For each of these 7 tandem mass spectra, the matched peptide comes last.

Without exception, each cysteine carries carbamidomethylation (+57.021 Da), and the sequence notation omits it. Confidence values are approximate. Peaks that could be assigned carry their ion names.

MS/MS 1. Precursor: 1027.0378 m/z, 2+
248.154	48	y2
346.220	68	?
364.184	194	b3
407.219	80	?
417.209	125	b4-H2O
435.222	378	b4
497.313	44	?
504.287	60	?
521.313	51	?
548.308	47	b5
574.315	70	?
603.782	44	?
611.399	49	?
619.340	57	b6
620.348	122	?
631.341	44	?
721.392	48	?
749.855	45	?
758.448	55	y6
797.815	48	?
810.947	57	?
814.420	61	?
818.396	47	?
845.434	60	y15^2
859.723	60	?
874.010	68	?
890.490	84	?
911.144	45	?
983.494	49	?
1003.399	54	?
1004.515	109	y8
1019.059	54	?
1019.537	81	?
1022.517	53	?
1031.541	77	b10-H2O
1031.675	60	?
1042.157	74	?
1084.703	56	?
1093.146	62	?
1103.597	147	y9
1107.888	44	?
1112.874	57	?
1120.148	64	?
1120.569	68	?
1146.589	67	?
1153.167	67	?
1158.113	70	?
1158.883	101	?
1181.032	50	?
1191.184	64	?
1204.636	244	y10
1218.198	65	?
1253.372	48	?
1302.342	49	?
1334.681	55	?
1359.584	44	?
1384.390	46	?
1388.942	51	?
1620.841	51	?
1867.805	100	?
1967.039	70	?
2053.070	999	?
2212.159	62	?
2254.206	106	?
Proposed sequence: SYLALATETVDMFHLLTK
Chance of being right: 0.99
Mods: none; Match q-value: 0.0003; Order not shown by the fragments: S1-L3, T7-E8, D11-M12, F13-L16, T17-K18

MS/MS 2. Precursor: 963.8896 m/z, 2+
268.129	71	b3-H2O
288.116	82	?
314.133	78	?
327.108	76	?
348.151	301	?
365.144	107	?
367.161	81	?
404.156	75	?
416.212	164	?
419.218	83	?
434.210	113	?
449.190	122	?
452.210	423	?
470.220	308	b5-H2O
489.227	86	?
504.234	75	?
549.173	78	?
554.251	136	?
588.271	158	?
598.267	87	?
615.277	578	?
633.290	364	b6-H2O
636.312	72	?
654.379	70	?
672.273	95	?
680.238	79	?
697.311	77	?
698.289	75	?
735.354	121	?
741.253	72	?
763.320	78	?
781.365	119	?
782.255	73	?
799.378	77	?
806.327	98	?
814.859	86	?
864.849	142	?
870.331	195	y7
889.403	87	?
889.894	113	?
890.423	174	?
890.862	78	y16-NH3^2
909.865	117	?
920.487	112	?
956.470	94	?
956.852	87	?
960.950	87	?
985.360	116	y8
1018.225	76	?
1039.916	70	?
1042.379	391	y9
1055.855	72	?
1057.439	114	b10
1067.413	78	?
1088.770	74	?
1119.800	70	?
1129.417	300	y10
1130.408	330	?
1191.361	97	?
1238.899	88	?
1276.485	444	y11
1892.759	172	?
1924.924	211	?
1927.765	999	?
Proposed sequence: EGVTTYFSGDCTM[+15.9949]EDAK
Chance of being right: 0.90
Mods: oxidation on M13; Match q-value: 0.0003; Order not shown by the fragments: E1-Y6, C11-K17

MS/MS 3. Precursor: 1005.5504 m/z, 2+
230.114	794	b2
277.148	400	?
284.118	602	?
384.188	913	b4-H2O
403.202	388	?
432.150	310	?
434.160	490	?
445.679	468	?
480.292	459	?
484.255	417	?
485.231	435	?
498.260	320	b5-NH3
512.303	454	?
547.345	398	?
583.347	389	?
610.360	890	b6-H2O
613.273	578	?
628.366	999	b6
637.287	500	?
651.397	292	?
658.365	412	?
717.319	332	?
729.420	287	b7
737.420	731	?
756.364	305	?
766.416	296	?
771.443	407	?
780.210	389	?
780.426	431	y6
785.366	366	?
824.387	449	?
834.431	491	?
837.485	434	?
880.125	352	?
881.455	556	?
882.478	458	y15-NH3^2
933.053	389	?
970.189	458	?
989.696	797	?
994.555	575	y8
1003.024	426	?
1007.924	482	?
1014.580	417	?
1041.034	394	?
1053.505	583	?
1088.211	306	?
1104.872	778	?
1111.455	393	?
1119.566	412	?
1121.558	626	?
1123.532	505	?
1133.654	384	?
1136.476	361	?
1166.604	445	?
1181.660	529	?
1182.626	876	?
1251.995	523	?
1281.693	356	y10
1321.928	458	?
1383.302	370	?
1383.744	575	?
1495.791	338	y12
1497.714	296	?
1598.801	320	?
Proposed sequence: TQATLLTTWLTELYLSR
Chance of being right: 0.90
Mods: none; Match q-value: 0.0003; Protein: Vacuolar protein sorting-associated protein 18 homolog (Vps18, Q8R307); Order not shown by the fragments: T1-Q2, A3-L5, T8-W9, L10-T11, E12-R17

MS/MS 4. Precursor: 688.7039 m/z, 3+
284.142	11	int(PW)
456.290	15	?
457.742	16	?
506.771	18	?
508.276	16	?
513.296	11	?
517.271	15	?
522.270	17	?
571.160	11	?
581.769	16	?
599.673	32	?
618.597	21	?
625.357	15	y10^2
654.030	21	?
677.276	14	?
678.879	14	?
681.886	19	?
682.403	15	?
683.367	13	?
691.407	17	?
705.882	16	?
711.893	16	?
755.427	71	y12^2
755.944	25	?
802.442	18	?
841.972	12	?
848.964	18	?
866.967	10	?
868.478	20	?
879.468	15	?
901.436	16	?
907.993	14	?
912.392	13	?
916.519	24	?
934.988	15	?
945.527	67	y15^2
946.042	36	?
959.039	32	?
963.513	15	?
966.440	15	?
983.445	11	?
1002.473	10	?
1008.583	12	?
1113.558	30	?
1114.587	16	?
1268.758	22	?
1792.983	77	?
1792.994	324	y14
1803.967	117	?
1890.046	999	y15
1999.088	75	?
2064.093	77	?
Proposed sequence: SSPPWFIVDRPFLFSIR
Chance of being right: 0.90
Mods: none; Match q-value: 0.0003; Protein: Glia-derived nexin (Serpine2, Q07235); Order not shown by the fragments: P4-W5, F6-I7, V8-R17

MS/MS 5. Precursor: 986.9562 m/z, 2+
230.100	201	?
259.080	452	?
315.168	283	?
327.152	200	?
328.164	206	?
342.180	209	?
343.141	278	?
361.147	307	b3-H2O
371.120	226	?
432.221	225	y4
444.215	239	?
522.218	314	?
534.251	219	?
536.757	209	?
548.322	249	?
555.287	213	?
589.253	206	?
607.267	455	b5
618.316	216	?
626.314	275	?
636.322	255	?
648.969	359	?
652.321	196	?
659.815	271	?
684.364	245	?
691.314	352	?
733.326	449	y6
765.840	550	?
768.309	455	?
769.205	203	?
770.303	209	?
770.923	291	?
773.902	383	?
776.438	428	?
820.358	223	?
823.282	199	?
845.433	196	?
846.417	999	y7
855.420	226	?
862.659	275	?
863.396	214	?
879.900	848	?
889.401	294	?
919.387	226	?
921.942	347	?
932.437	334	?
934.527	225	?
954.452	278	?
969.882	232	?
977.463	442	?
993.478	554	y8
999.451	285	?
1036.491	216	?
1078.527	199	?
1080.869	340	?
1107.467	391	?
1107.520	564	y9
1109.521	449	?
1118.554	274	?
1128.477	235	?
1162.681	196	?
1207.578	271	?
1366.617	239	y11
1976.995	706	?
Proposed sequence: YSQVECVNFLDWADAR
Chance of being right: 0.90
Mods: only the fixed ones; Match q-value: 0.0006; Protein: Ankyrin repeat domain-containing protein 45 (Ankrd45, Q810N6); Order not shown by the fragments: Y1-E5, C6-V7, D11-W12, A13-R16

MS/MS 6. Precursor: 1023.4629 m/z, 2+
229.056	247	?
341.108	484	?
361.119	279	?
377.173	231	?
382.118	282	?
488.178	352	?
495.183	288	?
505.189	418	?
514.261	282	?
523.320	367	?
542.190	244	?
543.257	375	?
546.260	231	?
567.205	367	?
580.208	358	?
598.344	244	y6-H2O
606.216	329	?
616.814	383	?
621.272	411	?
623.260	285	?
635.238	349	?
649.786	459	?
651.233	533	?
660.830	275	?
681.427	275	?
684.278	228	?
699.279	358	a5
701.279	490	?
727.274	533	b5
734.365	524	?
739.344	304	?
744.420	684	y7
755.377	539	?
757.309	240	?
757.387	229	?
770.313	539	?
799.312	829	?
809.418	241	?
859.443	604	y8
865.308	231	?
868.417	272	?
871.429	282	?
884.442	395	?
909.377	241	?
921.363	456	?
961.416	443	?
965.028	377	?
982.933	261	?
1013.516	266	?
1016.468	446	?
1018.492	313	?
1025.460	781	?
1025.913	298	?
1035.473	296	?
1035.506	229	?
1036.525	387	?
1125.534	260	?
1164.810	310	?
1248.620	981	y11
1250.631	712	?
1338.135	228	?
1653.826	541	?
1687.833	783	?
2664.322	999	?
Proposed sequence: FYDDWAPEYDQDVAALK
Chance of being right: 0.90
Mods: none; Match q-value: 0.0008; Protein: Methyltransferase like 27 (Mettl27, Q8BGM4); Order not shown by the fragments: F1-W5, P7-Y9, Q11-K17

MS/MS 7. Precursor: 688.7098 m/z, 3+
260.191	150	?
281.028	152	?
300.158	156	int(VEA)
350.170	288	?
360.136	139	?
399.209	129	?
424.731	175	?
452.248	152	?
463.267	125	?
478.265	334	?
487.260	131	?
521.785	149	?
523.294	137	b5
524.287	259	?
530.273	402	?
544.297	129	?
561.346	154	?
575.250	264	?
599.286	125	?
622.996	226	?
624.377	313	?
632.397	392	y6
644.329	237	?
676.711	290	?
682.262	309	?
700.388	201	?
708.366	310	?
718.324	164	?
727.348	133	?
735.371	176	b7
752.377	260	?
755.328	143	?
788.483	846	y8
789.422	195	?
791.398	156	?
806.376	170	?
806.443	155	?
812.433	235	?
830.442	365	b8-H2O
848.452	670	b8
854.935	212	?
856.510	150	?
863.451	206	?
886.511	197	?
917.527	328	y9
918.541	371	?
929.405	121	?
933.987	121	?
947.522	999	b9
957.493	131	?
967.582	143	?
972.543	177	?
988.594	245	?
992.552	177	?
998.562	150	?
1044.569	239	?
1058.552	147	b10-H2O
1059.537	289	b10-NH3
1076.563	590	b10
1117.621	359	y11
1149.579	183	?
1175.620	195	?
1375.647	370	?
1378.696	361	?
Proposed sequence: QPVPTPDLVEAEVGSTALLK
Chance of being right: 0.90
Mods: none; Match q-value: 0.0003; Protein: Cell surface glycoprotein MUC18 (Mcam, Q8R2Y2); Order not shown by the fragments: Q1-T5, P6-D7, V13-G14, S15-K20

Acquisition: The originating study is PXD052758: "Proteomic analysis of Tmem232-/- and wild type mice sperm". Sample species: Mus musculus. The protein sample was treated with trypsin for digestion. Instrument | timsTOF Pro. Fragments with a clear isotope pattern were recalculated as singly charged ions.